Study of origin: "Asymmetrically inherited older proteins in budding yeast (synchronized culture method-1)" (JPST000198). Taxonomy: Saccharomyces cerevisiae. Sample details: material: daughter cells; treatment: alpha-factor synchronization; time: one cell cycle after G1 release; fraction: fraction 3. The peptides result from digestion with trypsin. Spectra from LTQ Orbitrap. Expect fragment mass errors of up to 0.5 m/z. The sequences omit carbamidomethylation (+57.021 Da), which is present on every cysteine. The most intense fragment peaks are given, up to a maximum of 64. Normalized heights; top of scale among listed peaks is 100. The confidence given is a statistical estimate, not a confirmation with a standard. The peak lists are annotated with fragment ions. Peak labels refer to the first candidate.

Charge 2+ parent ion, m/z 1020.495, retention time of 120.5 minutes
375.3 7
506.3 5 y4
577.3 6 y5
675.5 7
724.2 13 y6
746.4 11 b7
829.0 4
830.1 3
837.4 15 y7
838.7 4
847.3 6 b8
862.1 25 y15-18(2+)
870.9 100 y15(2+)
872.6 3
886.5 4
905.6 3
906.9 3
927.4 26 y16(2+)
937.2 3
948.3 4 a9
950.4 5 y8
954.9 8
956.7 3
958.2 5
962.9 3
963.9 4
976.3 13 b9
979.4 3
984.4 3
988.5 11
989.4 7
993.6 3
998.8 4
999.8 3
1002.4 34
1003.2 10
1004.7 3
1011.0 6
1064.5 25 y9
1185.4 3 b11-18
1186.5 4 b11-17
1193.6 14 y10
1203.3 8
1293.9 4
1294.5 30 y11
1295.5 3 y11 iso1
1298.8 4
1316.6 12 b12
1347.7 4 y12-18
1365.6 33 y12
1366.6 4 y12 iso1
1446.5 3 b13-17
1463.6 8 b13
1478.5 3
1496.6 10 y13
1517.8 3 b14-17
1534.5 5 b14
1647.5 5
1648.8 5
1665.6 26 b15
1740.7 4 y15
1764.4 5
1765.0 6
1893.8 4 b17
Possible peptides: {"GELPFMATENIIM[Oxidation]AMVEK": "99%"}
Modified residues: oxidation on M13; Molecular formula: C89H146N20O28S3; Calculated mass: 2038.9778 Da; Intensity explained: 69%; Cleavages seen: 14 of 17; Protein match: Adenylosuccinate lyase (ADE13, Q05911); Location: 372-389; Neutral mass: 2038.975 Da; Order not fixed by the main ion series: G1-E2, P4-F5, V16-E17